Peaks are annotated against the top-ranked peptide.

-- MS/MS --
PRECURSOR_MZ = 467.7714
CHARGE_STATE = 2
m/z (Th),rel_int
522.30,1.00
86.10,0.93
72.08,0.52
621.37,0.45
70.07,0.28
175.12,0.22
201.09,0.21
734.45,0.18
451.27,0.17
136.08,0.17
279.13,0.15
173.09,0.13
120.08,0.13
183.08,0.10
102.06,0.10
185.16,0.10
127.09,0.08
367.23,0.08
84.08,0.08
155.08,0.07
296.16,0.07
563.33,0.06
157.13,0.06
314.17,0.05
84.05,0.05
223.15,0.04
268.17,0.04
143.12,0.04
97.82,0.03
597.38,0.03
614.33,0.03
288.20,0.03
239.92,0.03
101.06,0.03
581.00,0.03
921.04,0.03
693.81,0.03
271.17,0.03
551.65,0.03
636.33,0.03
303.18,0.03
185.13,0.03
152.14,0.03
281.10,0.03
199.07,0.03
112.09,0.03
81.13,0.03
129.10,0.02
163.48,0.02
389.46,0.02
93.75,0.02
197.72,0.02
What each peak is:
- 175.12: y1 +R
- 288.20: y2 +L
- 451.27: y3 +Y
- 522.30: y4 +A
- 621.37: y5 +V
- 734.45: y6 +L
- 201.09: b2 +EA
- 314.17: b3 +L
- 271.17: y2-NH3
- 183.08: b2-H2O
- 296.16: b3-H2O
- 102.06: a1
- 173.09: a2
- 157.13: internal AL-CO
- 185.13: internal AL
- 72.08: imm V
- 84.05: imm E-H2O
- 86.10: imm L/I
- 112.09: imm R-NH3
- 136.08: imm Y
Sequence: EALVAYLR, firm
Mods: none | Monoisotopic mass: 933.5284 Da | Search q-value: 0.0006

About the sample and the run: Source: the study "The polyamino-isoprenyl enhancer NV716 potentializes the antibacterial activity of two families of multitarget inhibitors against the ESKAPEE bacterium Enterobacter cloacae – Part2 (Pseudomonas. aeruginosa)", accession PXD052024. The biological source of the sample is Pseudomonas aeruginosa BWHPSA046. Lysate (1 mg/mL) incubated with CyC32yne 200 µM or DMSO overnight; click reaction with desthiobiotin-PEG3-azide; acetone precipitation; streptavidin enrichment; in-gel trypsin digestion; nanoLC-MS/MS on Q Exactive Plus (HCD). Conditions of this sample: strain: PAO1; material: total cell lysate; extract: streptavidin enrichment of desthiobiotin-clicked proteins. Peptides were produced with trypsin as the protease. Spectra were acquired on Q Exactive Plus. These are deconvoluted peaks, so an ion of higher charge, the precursor included, can appear at its 1+ m/z.